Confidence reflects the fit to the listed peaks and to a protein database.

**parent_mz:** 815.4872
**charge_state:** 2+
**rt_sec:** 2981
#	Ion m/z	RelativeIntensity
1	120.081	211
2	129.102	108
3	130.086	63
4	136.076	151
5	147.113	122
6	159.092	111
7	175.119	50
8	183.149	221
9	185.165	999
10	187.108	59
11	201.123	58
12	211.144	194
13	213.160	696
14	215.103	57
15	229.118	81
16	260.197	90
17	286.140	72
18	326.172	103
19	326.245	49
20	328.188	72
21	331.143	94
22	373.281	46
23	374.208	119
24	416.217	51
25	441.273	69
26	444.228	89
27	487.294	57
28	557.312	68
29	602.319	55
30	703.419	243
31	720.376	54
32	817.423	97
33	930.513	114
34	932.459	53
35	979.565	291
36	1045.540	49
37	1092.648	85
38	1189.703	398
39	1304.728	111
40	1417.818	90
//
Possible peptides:
1. LVLDPLYLGC[+57.0215]LIIK | 99%
PTMs: carbamidomethylation on C10
Chemical formula: C78H132N16O19S
Calculated monoisotopic mass: 1628.9575 Da
Precursor error: +1.4 ppm
Explained intensity: 81%
Cleavages seen: 9 of 13
Neutral mass: 1628.960 Da
Ion assignments: 185.165 = a2, 213.160 = b2, 1189.703 = y10, 979.565 = y8, 703.419 = y6, 183.149 = internal-PL-28, 211.144 = internal-PL, 136.076 = imm. Y, 147.113 = y1, 374.208 = internal-PLY, 1304.728 = y11, 129.102 = y1-18, 326.172 = internal-LDP, 331.143 = internal-LGC[+57.0215], 1417.818 = y12, 260.197 = y2, 444.228 = internal-LGC[+57.0215]L, 1092.648 = y9, 229.118 = internal-LD, 328.188 = internal-VLD, 441.273 = b4, 130.086 = y1-17, 201.123 = internal-LD-28, 487.294 = internal-PLYL, 326.245 = b3, 373.281 = y3

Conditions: Digest: trypsin. MS/MS on Q Exactive HF, fragmentation by HCD.